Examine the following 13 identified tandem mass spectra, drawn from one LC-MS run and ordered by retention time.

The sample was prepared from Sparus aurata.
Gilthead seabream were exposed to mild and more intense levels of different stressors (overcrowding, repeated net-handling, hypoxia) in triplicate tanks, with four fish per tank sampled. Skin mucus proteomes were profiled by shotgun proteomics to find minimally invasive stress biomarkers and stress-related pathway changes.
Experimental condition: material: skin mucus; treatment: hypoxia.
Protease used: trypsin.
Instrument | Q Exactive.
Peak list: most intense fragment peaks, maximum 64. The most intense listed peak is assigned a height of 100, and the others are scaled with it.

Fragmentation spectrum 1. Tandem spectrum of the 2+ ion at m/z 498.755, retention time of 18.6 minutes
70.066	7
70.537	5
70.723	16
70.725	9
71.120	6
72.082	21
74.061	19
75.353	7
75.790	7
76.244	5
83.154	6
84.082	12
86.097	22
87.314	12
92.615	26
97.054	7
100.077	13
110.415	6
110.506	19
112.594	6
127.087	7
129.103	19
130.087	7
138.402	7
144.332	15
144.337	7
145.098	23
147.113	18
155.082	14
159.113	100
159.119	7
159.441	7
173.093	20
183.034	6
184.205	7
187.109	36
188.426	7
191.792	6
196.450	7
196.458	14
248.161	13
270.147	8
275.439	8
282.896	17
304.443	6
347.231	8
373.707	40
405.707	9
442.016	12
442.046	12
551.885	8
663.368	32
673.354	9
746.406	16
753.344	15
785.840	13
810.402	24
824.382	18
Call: SVM[Oxidation]GGTTVTK (prob. 99%)
Chemical formula: C40H73N11O16S
Precursor neutral mass: 995.495 Da
Order not fixed by the main ion series: S1-V2, G4-T7
Marked peaks: 159.113 -> a2 | 373.707 -> y8-CH4SO++ | 187.109 -> b2 | 663.368 -> y7 | 810.402 -> y8 | 72.082 -> immonium V | 74.061 -> immonium T | 129.103 -> y1-H2O | 147.113 -> y1 | 746.406 -> y8-CH4SO | 248.161 -> y2 | 84.082 -> immonium K-NH3 | 405.707 -> y8++ | 347.231 -> y3 | 270.147 -> b3-CH4SO | 130.087 -> y1-NH3

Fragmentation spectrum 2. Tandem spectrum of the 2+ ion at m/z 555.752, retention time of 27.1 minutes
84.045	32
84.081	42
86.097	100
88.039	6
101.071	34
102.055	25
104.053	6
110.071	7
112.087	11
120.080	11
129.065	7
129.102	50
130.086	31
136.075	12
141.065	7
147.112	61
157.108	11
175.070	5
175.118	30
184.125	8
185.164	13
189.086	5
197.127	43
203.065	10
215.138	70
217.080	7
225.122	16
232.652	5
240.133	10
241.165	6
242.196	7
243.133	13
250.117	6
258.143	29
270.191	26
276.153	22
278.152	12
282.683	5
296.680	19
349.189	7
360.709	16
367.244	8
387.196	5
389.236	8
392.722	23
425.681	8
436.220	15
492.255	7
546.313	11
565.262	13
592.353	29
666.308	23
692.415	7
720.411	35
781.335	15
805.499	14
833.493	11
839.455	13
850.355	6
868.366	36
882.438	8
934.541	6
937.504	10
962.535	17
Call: ELSDTESAMK (prob. 99%)
Chemical formula: C44H75N11O20S
Precursor neutral mass: 1109.489 Da
Order not fixed by the main ion series: E1-L2
Marked peaks: 86.097 -> immonium L/I | 215.138 -> a2 | 147.112 -> y1 | 129.102 -> y1-H2O | 84.081 -> immonium K-NH3 | 868.366 -> y8 | 84.045 -> immonium E-H2O | 130.086 -> y1-NH3 | 102.055 -> a1 | 666.308 -> y6 | 225.122 -> b2-H2O | 436.220 -> y4 | 781.335 -> y7 | 565.262 -> y5 | 243.133 -> b2 | 278.152 -> y2 | 425.681 -> y8-H2O++ | 349.189 -> y3 | 104.053 -> immonium M | 850.355 -> y8-H2O | 88.039 -> immonium D
Likely interfering peptide: RLPPQQIEK/2 at m/z 554.83, with 270.191 -> b2 | 276.153 -> y2 | 367.244 -> b3 | 389.236 -> y3 | 592.353 -> b5 | 720.411 -> b6 | 833.493 -> b7 | 839.455 -> y7 | 962.535 -> b8

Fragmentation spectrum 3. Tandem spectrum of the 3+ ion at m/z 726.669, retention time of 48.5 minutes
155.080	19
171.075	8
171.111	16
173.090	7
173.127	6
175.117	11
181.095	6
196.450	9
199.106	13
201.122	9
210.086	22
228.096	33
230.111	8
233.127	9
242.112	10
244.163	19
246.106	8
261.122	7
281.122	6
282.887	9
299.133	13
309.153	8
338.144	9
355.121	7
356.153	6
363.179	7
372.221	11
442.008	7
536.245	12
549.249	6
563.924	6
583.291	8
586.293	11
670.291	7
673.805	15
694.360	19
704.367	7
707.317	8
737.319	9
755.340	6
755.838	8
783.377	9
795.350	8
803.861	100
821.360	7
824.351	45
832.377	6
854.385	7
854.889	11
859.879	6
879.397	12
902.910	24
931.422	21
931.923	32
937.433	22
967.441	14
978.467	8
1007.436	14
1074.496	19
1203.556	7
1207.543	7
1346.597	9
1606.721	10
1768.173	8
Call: GSTAGPTPYGSQHLSGSTEMGR (prob. 99%)
Chemical formula: C89H140N28O34S
Precursor neutral mass: 2176.985 Da
Order not fixed by the main ion series: G1-T3, G10-Q12, G16-E19, M20-G21
Marked peaks: 803.861 -> y15++ | 824.351 -> y8 | 228.096 -> b3-H2O | 931.923 -> y18++ M+1 | 902.910 -> y17++ | 937.433 -> y9 | 931.422 -> y18++ | 155.080 -> int(GP) | 1074.496 -> y10 | 171.111 -> int(PT-CO) | 673.805 -> y13++ | 199.106 -> int(PT) | 299.133 -> b4-H2O | 175.117 -> y1 | 854.889 -> y16++ M+1 | 1606.721 -> y15 | 201.122 -> int(LS) | 737.319 -> y7 | 1346.597 -> y13 | 233.127 -> int(PY-CO) | 230.111 -> int(TAG) | 755.838 -> y14++ M+1 | 795.350 -> y15-NH3++ | 246.106 -> b3 | 363.179 -> y3 | 173.090 -> int(TA) | 261.122 -> int(PY) | 670.291 -> int(PYGSQH) | 854.385 -> y16++ | 755.340 -> y14++ | 356.153 -> b5-H2O | 832.377 -> b9 | 181.095 -> int(PT-H2O) | 173.127 -> int(LS-CO)

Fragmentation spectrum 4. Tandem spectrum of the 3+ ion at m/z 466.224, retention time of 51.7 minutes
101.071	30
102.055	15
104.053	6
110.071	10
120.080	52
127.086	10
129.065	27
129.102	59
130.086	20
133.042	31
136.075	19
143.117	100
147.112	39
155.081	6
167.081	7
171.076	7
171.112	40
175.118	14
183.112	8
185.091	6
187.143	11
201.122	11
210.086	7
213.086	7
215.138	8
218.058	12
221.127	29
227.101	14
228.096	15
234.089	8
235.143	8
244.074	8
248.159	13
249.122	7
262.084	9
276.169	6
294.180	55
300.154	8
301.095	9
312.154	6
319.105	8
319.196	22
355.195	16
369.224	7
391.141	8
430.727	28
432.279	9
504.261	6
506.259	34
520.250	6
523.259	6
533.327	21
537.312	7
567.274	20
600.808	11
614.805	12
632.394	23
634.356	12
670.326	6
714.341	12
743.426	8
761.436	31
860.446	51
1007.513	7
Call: AGC[Carbamidomethyl]TFPEKPDFK (prob. 99%)
Chemical formula: C63H93N15O19S
Precursor neutral mass: 1395.650 Da
Order not fixed by the main ion series: A1-G2, C3-T4, P6-E7, P9-D10
Marked peaks: 129.102 -> y1-H2O | 294.180 -> y2 | 120.080 -> immonium F | 860.446 -> y7 | 147.112 -> y1 | 506.259 -> y4 | 133.042 -> immonium C(cam) | 101.071 -> a2 | 430.727 -> y7++ | 129.065 -> b2 | 567.274 -> int(PEKPD) | 130.086 -> y1-NH3 | 355.195 -> int(PEK) | 102.055 -> immonium E | 714.341 -> int(PEKPDF) | 634.356 -> y5 | 301.095 -> int(GC[Carbamidomethyl]T-H2O) | 319.105 -> int(GC[Carbamidomethyl]T) | 1007.513 -> y8 | 504.261 -> y8++ | 276.169 -> y2-H2O

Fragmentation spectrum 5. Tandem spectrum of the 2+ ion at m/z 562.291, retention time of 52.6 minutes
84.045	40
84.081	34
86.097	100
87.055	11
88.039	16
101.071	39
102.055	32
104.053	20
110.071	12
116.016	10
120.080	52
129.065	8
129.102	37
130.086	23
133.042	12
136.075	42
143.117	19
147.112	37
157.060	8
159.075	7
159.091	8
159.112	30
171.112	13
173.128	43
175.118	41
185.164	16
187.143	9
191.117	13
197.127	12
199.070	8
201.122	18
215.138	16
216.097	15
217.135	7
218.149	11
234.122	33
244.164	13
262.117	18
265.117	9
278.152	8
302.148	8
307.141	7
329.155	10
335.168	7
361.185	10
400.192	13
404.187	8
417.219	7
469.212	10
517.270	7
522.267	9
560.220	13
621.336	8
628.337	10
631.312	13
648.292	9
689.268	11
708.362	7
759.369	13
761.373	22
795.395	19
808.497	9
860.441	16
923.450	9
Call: SLQSSVAFER (prob. 99%)
Chemical formula: C48H78N14O17
Precursor neutral mass: 1122.567 Da
Order not fixed by the main ion series: S1-L2, A7-E9
Marked peaks: 86.097 -> immonium L/I | 120.080 -> immonium F | 173.128 -> a2 | 175.118 -> y1 | 84.045 -> immonium E-H2O | 101.071 -> immonium Q | 102.055 -> immonium E | 795.395 -> y7 | 201.122 -> b2 | 923.450 -> y8 | 522.267 -> y4 | 621.336 -> y5 | 708.362 -> y6
Likely interfering peptide: FAM[Oxidation]QNLNDR/2 at m/z 562.76, with 404.187 -> y3 | 517.270 -> y4 | 631.312 -> y5 | 759.369 -> y6

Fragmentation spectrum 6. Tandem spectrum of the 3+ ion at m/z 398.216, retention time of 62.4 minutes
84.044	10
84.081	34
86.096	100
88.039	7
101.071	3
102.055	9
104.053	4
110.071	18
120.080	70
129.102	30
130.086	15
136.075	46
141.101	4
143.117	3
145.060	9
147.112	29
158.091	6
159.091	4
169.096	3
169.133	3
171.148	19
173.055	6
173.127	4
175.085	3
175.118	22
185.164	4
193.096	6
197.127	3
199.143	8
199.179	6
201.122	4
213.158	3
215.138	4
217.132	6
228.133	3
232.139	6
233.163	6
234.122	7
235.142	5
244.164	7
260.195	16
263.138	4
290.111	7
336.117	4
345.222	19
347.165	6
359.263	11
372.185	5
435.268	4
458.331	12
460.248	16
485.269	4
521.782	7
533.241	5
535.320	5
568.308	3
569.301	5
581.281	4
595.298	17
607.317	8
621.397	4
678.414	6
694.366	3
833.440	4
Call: KNEITFDGLR (prob. 99%)
Chemical formula: C52H85N15O17
Precursor neutral mass: 1191.626 Da
Order not fixed by the main ion series: K1-E3, G8-L9
Marked peaks: 86.096 -> immonium L/I | 120.080 -> immonium F | 84.081 -> immonium K-NH3 | 175.118 -> y1 | 345.222 -> y3 | 460.248 -> y4 | 84.044 -> immonium E-H2O | 102.055 -> immonium E | 607.317 -> y5 | 88.039 -> immonium D | 158.091 -> y1-NH3 | 372.185 -> b3 | 485.269 -> b4 | 568.308 -> b5-H2O

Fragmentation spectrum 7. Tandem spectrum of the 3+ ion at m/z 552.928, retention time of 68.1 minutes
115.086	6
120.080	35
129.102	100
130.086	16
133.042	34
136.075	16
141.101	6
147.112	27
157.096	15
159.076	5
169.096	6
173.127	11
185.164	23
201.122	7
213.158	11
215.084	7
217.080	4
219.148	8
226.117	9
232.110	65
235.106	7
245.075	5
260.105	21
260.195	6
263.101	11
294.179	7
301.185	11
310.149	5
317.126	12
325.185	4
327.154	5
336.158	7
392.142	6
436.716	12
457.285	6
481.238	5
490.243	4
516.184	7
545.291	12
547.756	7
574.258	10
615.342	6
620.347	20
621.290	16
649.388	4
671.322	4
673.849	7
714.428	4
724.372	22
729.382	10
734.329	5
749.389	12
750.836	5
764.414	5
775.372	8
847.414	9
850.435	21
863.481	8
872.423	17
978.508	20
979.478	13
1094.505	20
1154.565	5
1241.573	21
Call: GVC[Carbamidomethyl]VFDETEYRPGK (prob. 99%)
Chemical formula: C72H109N19O24S
Precursor neutral mass: 1655.762 Da
Order not fixed by the main ion series: G1-V2, P12-G13
Marked peaks: 129.102 -> a2 | 232.110 -> int(VC[Carbamidomethyl]-CO) | 120.080 -> immonium F | 133.042 -> immonium C(cam) | 147.112 -> y1 | 260.105 -> int(VC[Carbamidomethyl]) | 850.435 -> y7 | 1241.573 -> y10 | 620.347 -> y5 | 1094.505 -> y9 | 136.075 -> immonium Y | 130.086 -> y1-NH3 | 621.290 -> y10++ | 157.096 -> b2 | 979.478 -> y8 | 317.126 -> b3 | 749.389 -> y6 | 263.101 -> int(FD) | 301.185 -> y3 | 235.106 -> int(FD-CO) | 547.756 -> y9++ | 457.285 -> y4 | 392.142 -> int(FDE) | 750.836 -> y12++ | 481.238 -> y8-H2O++ | 245.075 -> int(DE) | 217.080 -> int(DE-CO) | 490.243 -> y8++

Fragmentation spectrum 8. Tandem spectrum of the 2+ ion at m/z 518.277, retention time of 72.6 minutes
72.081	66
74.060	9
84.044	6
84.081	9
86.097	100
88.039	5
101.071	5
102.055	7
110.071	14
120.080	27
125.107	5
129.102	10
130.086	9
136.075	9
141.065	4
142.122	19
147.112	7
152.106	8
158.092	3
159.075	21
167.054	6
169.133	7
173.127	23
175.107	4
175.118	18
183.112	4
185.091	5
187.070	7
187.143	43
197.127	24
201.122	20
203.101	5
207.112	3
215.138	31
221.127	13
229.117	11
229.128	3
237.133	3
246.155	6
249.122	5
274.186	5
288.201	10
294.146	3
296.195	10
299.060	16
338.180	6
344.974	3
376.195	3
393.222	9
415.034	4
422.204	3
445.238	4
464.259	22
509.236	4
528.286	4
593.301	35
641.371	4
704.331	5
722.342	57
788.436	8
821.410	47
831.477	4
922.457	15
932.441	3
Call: LTVEEAFAR (prob. 99%)
Chemical formula: C46H74N12O15
Precursor neutral mass: 1034.539 Da
Order not fixed by the main ion series: none
Marked peaks: 86.097 -> immonium L/I | 72.081 -> immonium V | 722.342 -> y6 | 821.410 -> y7 | 187.143 -> a2 | 593.301 -> y5 | 215.138 -> b2 | 120.080 -> immonium F | 197.127 -> b2-H2O | 173.127 -> int(TV-CO) | 464.259 -> y4 | 201.122 -> int(TV) | 175.118 -> y1 | 922.457 -> y8 | 229.117 -> int(VE) | 296.195 -> b3-H2O | 393.222 -> y3 | 74.060 -> immonium T | 102.055 -> immonium E | 246.155 -> y2 | 84.044 -> immonium E-H2O | 704.331 -> y6-H2O | 183.112 -> int(TV-H2O) | 376.195 -> y3-NH3 | 229.128 -> y2-NH3 | 158.092 -> y1-NH3

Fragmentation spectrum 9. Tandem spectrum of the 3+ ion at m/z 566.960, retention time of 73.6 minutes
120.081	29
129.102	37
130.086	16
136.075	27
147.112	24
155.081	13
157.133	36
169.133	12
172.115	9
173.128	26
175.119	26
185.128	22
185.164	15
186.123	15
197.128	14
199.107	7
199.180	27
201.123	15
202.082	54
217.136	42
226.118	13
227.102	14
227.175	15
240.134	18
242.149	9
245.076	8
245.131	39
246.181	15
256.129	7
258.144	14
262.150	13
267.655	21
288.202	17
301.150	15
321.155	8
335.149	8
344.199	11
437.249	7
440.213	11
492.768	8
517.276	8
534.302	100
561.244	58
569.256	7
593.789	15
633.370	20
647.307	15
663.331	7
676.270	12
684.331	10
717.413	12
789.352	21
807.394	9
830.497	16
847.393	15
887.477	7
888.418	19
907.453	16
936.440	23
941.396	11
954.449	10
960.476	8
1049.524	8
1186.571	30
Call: LAGSIAPEIYGHEDVK (prob. 99%)
Chemical formula: C76H119N19O25
Precursor neutral mass: 1697.858 Da
Order not fixed by the main ion series: L1-A2, S4-A6, P7-E8, G11-D14
Marked peaks: 129.102 -> y1-H2O | 157.133 -> a2 | 1186.571 -> y10 | 136.075 -> immonium Y | 147.112 -> y1 | 185.128 -> b2 | 130.086 -> y1-NH3 | 593.789 -> y10++ | 246.181 -> y2 | 847.393 -> y7 | 684.331 -> y6 | 242.149 -> b3 | 960.476 -> y8
Likely interfering peptide: EAGKPQVDEIVPVYR/3 at m/z 567.31, with 175.119 -> y1 | 437.249 -> y3 | 534.302 -> y4 | 633.370 -> y5 | 954.449 -> b9

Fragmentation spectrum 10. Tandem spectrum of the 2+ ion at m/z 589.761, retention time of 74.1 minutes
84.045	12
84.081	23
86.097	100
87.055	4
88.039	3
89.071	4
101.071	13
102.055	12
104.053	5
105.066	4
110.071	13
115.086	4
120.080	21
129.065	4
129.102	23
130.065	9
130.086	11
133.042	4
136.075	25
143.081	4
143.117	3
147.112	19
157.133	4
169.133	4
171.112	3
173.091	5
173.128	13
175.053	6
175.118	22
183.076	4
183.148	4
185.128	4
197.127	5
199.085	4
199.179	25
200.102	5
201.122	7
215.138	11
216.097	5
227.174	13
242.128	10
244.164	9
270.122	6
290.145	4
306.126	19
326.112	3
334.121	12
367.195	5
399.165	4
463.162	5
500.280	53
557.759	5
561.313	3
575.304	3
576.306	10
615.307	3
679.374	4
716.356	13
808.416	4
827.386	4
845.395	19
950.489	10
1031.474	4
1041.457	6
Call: M[Oxidation]WETDPLDR (prob. 99%)
Chemical formula: C50H75N13O18S
Precursor neutral mass: 1177.507 Da
Order not fixed by the main ion series: P6-L7
Marked peaks: 86.097 -> immonium L/I | 500.280 -> y4 | 175.118 -> y1 | 306.126 -> a2 | 845.395 -> y7 | 716.356 -> y6 | 84.045 -> immonium E-H2O | 102.055 -> immonium E | 334.121 -> b2 | 242.128 -> y4-NH3++ | 270.122 -> b2-CH4SO | 557.759 -> precursor-CH4SO++ | 463.162 -> b3 | 104.053 -> immonium M | 290.145 -> y2 | 827.386 -> y7-H2O | 1031.474 -> y8 | 399.165 -> b3-CH4SO | 615.307 -> y5 | 88.039 -> immonium D

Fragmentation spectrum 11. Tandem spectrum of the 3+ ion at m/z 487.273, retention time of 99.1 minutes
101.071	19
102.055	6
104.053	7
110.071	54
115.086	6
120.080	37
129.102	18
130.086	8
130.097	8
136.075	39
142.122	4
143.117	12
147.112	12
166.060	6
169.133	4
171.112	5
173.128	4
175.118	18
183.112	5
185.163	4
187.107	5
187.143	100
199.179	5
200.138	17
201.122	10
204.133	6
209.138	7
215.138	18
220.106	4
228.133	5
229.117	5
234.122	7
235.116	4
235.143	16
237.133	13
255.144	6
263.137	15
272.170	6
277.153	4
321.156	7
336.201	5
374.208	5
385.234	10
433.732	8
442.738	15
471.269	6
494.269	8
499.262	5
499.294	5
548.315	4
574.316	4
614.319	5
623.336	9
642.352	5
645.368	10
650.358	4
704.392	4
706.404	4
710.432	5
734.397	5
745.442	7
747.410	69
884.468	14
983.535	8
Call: TLYVVHPTNFIR (prob. 99%)
Chemical formula: C69H106N18O17
Precursor neutral mass: 1458.797 Da
Order not fixed by the main ion series: T1-L2, Y3-V4, T8-I11
Marked peaks: 187.143 -> a2 | 747.410 -> y6 | 110.071 -> immonium H | 136.075 -> immonium Y | 120.080 -> immonium F | 175.118 -> y1 | 215.138 -> b2 | 235.143 -> int(YV-CO) | 263.137 -> int(YV) | 442.738 -> y7++ | 884.468 -> y7 | 237.133 -> int(VH) | 623.336 -> y10++ | 983.535 -> y8 | 433.732 -> y7-H2O++ | 209.138 -> int(VH-CO) | 374.208 -> y6++ | 336.201 -> int(VVH) | 499.262 -> int(YVVH) | 650.358 -> y5 | 235.116 -> int(HP) | 277.153 -> int(LY)

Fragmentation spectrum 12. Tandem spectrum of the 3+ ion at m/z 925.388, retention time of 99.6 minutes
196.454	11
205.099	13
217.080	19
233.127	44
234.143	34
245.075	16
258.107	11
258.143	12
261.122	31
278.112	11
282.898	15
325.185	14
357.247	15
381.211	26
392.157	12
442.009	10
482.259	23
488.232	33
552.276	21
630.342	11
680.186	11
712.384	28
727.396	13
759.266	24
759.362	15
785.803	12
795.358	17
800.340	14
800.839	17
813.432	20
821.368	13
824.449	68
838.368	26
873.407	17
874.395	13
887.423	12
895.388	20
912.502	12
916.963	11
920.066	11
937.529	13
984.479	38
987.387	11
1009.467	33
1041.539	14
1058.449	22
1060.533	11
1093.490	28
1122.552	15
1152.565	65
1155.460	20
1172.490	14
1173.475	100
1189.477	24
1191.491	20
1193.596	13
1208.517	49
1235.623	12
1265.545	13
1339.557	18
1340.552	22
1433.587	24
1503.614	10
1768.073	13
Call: SEVVHGGGNGYDPYM[Oxidation]DGYNTYTFSK (prob. 90%)
Chemical formula: C122H168N30O43S
Precursor neutral mass: 2773.142 Da
Order not fixed by the main ion series: S1-E2, V3-H5, G6-D12, P13-Y21, S24-K25
Marked peaks: 234.143 -> y2 | 381.211 -> y3 | 482.259 -> y4 | 552.276 -> b5 | 1155.460 -> b12-NH3 | 217.080 -> b2 | 1172.490 -> b12

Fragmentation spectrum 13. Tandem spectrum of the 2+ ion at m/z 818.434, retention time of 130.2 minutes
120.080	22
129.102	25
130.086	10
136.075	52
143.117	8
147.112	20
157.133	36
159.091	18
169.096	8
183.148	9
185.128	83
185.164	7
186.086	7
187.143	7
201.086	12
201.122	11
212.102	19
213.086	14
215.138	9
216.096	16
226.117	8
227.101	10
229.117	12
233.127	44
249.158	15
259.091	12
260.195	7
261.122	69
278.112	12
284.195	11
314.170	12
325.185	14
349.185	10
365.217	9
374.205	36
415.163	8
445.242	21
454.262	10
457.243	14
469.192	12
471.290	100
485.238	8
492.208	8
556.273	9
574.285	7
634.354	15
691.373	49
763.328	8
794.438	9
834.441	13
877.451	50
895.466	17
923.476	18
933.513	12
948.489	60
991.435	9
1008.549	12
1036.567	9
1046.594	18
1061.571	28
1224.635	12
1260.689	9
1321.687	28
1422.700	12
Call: IAEPYIAWGYPNLK as its M+1 isotope (prob. 90%)
Chemical formula: C80H115N17O20
Precursor neutral mass: 1634.853 Da (M+1 peak)
Order not fixed by the main ion series: I1-A2, P11-N12
Marked peaks: 471.290 -> y4 | 185.128 -> b2 | 261.122 -> int(PY) | 948.489 -> y8 | 136.075 -> immonium Y | 877.451 -> y7 | 691.373 -> y6 | 233.127 -> int(PY-CO) | 374.205 -> int(PYI) | 157.133 -> a2 | 1061.571 -> y9 | 1321.687 -> y11 | 129.102 -> y1-H2O | 445.242 -> int(PYIA) | 147.112 -> y1 | 212.102 -> int(PN) | 159.091 -> immonium W | 634.354 -> y5 | 325.185 -> int(PNL) | 314.170 -> b3 | 201.086 -> int(AE) | 1224.635 -> y10 | 454.262 -> y4-NH3 | 130.086 -> y1-NH3 | 227.101 -> int(EP) | 556.273 -> b5-H2O | 260.195 -> y2 | 574.285 -> b5